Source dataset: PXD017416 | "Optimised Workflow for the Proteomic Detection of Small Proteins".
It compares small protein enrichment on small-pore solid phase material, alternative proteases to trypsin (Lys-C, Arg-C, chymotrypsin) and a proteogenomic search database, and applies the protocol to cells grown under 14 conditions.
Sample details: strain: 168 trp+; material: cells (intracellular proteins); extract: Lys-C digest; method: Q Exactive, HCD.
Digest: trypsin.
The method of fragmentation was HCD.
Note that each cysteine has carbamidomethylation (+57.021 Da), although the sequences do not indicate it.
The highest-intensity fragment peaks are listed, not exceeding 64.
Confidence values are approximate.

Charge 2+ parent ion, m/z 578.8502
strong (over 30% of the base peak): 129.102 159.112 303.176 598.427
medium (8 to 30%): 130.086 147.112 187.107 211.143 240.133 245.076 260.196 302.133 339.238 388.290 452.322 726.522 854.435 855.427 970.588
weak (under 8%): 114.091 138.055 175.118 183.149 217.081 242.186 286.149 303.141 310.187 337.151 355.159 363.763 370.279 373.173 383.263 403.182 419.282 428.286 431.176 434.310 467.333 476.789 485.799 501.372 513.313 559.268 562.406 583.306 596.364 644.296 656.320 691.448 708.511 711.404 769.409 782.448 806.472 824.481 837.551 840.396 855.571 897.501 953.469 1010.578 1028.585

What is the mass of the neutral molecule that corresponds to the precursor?
1155.686 Da, calculated as (m/z − 1.00728) × 2.

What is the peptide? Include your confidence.
SVDEKPIKIK [99%]

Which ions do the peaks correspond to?
a2 (159.112), y1-H2O (129.102), y5 (598.427), y8 (970.588), b2 (187.107), y1 (147.112), int KPI (339.238), b3 (302.133), y1-NH3 (130.086), int PIKI (452.322), y2 (260.196), y6 (726.522), int DE (245.076), y3 (388.290), int PI (211.143), y8^2+ (485.799), int PI-CO (183.149), y7 (855.571), y2-H2O (242.186), b9 (1010.578), b4 (431.176), int DEK-H2O (355.159), int DE-CO (217.081), y7-H2O^2+ (419.282), int DEK (373.173), y7^2+ (428.286), b7 (769.409), b6 (656.320), b5 (559.268), int KPIK (467.333), b8 (897.501), y7-H2O (837.551), y8-H2O^2+ (476.789), y6^2+ (363.763), y3-H2O (370.279), a4 (403.182), y4 (501.372)

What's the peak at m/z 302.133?
The ion b3 accounts for m/z 302.133: the first 3 residues (SVD), charge 1+.

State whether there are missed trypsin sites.
1 altogether: after K8.

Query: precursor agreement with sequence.
Error -0.4 ppm vs. calculated m/z 578.8504.